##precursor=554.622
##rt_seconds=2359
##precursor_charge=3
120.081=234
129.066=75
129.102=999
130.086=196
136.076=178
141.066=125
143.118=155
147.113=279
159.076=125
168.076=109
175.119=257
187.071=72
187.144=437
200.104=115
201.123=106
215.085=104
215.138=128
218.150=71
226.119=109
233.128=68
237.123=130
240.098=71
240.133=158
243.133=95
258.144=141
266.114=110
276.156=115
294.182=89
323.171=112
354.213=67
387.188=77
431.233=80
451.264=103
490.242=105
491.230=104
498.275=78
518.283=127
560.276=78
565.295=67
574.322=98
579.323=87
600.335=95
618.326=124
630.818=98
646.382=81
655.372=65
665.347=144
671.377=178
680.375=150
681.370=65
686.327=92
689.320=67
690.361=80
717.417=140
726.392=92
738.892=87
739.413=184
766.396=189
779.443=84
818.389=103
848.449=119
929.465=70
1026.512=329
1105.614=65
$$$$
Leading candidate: QGPPQKPYTFLEEK (secure)
Mods: none
Bond coverage: 9 of 13
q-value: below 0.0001
Protein match: Striated muscle-specific serine/threonine-protein kinase (Speg, Q62407)
Location: 2954-2967
Protein's organism: Mus musculus
Precursor neutral mass: 1660.844 Da
Matched peaks:
120.081	Imm-F
129.102	y1-H2O
130.086	y1-NH3
136.076	Imm-Y
147.113	y1
168.076	b2-H2O
258.144	y2-H2O
266.114	b3-NH3
276.156	y2
323.171	PPQ internal
354.213	PQK internal
387.188	y3-H2O
451.264	PPQK internal
490.242	b5-H2O
491.230	b5-NH3
518.283	y4
618.326	b6-H2O
665.347	y5
681.370	y11-H2O(2+)
690.361	y11(2+)
738.892	y12(2+)
766.396	y6
929.465	y7
1026.512	y8

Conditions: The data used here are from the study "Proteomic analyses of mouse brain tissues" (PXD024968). Organism: Mus musculus. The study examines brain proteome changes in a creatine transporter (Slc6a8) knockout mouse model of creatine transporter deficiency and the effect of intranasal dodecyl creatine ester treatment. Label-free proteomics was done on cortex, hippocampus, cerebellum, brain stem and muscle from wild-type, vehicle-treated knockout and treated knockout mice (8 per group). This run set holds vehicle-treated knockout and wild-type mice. The protease here was trypsin. Fragmentation was carried out by HCD, with Q Exactive HF as the instrument.